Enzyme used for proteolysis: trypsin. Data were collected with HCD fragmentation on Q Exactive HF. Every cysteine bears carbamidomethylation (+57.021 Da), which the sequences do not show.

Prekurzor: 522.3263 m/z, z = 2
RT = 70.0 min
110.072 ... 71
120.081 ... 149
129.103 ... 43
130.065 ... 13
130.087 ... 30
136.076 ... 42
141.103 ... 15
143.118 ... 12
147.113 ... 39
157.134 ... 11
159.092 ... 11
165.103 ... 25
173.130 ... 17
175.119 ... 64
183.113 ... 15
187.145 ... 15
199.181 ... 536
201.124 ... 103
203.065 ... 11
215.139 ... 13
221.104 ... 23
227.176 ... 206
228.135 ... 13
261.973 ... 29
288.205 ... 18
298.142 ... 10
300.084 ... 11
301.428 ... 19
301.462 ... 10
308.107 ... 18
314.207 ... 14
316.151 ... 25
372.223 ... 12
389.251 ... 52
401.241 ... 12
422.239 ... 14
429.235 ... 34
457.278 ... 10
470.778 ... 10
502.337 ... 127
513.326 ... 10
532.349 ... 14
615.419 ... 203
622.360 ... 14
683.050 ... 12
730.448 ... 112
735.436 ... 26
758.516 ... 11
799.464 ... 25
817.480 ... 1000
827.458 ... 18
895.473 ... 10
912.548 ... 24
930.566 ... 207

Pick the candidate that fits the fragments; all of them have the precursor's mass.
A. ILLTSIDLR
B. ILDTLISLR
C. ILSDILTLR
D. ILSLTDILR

C, peptide ILSDILTLR. Count of matched b and y ions: 5 for A, 5 for B, 11 for C and 7 for D.

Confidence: confident
Assignments: 173.130 is internal LS-CO, 175.119 is y1, 183.113 is internal LS-H2O, 187.145 is internal LT-CO, 199.181 is a2, 201.124 is internal LS, 203.065 is internal SD, 215.139 is internal LT, 227.176 is b2, 288.205 is y2, 298.142 is internal LSD-H2O, 314.207 is b3, 316.151 is internal LSD, 372.223 is y3-NH3, 389.251 is y3, 401.241 is a4, 429.235 is b4, 457.278 is y8-NH3^2+, 502.337 is y4, 513.326 is precursor-H2O^2+, 615.419 is y5, 730.448 is y6, 799.464 is y7-H2O, 817.480 is y7, 912.548 is y8-H2O, 930.566 is y8
Likely interfering peptide: FCLSLFQK (2+), giving 147.113 is y1, 308.107 is b2, 422.239 is y3, 622.360 is y5, 735.436 is y6, 895.473 is y7